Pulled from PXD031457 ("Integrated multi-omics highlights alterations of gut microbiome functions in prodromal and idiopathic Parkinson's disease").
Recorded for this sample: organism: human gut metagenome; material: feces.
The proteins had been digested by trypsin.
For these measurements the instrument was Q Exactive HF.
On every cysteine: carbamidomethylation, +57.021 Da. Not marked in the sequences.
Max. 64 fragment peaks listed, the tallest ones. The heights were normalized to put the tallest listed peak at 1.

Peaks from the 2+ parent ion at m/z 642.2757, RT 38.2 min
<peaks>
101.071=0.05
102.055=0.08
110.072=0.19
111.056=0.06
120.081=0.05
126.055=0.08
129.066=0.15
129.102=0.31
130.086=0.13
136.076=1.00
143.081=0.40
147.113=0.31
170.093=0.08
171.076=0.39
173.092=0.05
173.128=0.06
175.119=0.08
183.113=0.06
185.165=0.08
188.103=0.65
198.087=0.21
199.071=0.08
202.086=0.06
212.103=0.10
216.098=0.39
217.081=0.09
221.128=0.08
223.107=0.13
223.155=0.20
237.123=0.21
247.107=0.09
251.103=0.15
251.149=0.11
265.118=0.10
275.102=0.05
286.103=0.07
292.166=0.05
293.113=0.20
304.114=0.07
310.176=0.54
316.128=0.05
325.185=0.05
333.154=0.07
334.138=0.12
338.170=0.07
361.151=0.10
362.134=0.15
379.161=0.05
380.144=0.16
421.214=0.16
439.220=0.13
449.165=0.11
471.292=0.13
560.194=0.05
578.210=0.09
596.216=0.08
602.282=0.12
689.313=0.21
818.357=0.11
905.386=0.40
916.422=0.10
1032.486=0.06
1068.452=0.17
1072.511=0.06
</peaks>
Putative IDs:
* NTYSESYEYK	0.99
Formula: C57H78N12O22; Calculated mass: 1282.5354 Da; Error: +1.2 ppm; Backbone bonds with an ion: 8 of 9; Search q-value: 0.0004; Neutral mass: 1282.537 Da; Residues whose order the peaks leave open: N1-T2
Identified fragments: imm E 102.06, y(1)-H2O 129.10, y(1)-NH3 130.09, imm Y 136.08, y(1) 147.11, a(2) 188.10, b(2)-H2O 198.09, b(2)-NH3 199.07, b(2) 216.10, internal SE 217.08, internal YS-CO 223.11, internal TY-CO 237.12, internal TY-H2O 247.11, internal YS 251.10, internal TY 265.12, internal YE-H2O 275.10, internal SES-H2O 286.10, y(2)-H2O 292.17, internal YE 293.11, internal SES 304.11, y(2) 310.18, b(3)-H2O 361.15, b(3)-NH3 362.13, b(3) 379.16, internal YSE 380.14, y(3) 439.22, b(4)-NH3 449.17, b(5)-NH3 578.21, y(4) 602.28, y(5) 689.31, y(6) 818.36, y(7) 905.39, y(8) 1068.45